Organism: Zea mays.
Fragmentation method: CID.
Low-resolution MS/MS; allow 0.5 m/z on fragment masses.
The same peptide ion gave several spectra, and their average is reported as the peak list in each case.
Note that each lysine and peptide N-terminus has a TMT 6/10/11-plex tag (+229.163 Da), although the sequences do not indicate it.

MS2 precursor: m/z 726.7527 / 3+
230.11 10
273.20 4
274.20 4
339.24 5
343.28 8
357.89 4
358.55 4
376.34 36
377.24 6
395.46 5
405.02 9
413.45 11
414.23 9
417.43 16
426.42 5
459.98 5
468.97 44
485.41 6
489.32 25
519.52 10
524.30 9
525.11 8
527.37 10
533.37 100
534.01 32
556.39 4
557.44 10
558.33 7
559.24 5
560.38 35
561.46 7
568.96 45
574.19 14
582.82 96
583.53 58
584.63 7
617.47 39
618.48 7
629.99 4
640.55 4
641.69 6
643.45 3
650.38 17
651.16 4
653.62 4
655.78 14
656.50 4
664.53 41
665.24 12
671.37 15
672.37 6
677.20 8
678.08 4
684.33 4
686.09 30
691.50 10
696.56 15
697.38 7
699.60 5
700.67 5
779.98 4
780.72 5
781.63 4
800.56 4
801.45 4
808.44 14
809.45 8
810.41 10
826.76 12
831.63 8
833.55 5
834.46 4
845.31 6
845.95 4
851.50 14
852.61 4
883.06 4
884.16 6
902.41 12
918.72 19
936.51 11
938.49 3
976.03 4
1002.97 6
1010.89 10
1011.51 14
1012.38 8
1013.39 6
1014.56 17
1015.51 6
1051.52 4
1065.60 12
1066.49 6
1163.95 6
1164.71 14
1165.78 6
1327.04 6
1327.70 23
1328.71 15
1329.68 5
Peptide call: IALGSHQEVYHPGALK, probability 99%
Modifications: only the fixed ones
Calculated monoisotopic mass: 2177.2363 Da
Share of listed intensity explained: 60%
Bonds covered: 13 of 15
Stretches of unproven order: G4-S5, H11-P12
Ions assigned: 533.37: b8++; 582.82: b9++; 468.97: b7++; 664.53: b10++; 617.47: y4; 376.34: y1; 560.38: y3; 686.09: y10++; 489.32: y2; 1327.70: b10; 918.72: y15++; 1014.56: y7; 671.37: b5; 1328.71: b10 iso1; 851.50: y6; 808.44: b6; 1164.71: b9; 655.78: b10-NH3++ or b10-H2O++; 826.76: y13++; 902.41: b15++; 1065.60: b8; 936.51: b7; 557.44: y8++; 527.37: b3; 810.41: b13++; 405.02: b6++; 524.30: b8-H2O++; 343.28: b1; 809.45: b6 iso1; 618.48: y4 iso1; 561.46: y3 iso1; 1066.49: b8 iso1; 377.24: y1 iso1; 1165.78: b9 iso1; 672.37: b5 iso1; 1015.51: y7 iso1; 883.06: y14++; 852.61: y6 iso1; 556.39: a4; 643.45: a5